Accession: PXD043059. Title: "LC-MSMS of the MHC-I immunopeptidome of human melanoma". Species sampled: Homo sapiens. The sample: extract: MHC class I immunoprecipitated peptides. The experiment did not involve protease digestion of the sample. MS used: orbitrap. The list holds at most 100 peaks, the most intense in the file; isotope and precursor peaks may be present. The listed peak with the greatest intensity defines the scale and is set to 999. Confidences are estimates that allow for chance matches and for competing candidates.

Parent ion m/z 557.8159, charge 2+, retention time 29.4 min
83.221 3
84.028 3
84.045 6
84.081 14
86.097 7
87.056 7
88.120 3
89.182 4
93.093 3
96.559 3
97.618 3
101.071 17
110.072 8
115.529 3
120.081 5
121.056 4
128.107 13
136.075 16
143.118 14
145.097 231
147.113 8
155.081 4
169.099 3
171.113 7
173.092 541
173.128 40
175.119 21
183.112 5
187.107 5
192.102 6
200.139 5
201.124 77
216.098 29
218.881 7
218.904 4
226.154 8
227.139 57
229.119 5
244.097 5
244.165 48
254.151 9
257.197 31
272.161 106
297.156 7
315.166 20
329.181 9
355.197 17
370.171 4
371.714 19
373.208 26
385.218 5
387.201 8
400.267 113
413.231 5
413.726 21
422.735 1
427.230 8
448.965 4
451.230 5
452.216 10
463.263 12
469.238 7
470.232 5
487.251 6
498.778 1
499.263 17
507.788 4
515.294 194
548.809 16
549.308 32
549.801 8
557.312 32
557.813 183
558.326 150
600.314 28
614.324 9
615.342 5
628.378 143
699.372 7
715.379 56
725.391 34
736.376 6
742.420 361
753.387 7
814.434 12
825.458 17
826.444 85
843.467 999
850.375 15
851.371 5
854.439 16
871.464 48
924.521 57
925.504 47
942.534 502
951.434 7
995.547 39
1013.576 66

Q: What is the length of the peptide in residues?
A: Residue count: 10.

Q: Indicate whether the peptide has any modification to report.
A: No modifications to list.

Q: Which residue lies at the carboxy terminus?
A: That is lysine (K).

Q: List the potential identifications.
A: TAVTNIDRPK
Probability: 0.99

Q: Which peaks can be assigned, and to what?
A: 147.11 [y1], 244.17 [y2], 400.27 [y3], 515.29 [y4], 628.38 [y5], 742.42 [y6], 371.71 [y6(2+)], 843.47 [y7], 942.53 [y8], 1013.58 [y9], 173.09 [b2], 272.16 [b3], 373.21 [b4], 487.25 [b5], 871.46 [b8], 226.15 [y2-H2O], 227.14 [y2-NH3], 725.39 [y6-NH3], 825.46 [y7-H2O], 826.44 [y7-NH3], 413.23 [y7-H2O(2+)], 413.73 [y7-NH3(2+)], 924.52 [y8-H2O], 925.50 [y8-NH3], 463.26 [y8-NH3(2+)], 498.78 [y9-NH3(2+)], 155.08 [b2-H2O], 254.15 [b3-H2O], 355.20 [b4-H2O], 469.24 [b5-H2O], 854.44 [b8-NH3], 427.23 [b8-H2O(2+)], 145.10 [a2], 548.81 [parent-H2O(2+)], 557.81 [parent(2+)], 143.12 [int. AV-CO], 171.11 [int. AV], 173.13 [int. VT-CO], 183.11 [int. VT-H2O], 201.12 [int. VT], 216.10 [int. TN], 229.12 [int. ID], 297.16 [int. VTN-H2O], 315.17 [int. VTN], 329.18 [int. TNI], 385.22 [int. IDR], 499.26 [int. NIDR], 84.08 [imm. K-NH3], 86.10 [imm. L/I], 87.06 [imm. N]

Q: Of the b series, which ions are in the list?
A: b2, b3, b4, b5 and b8.

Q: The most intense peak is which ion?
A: At m/z 843.467 the ion is y7, which denotes the last 7 residues (TNIDRPK), charge 1+.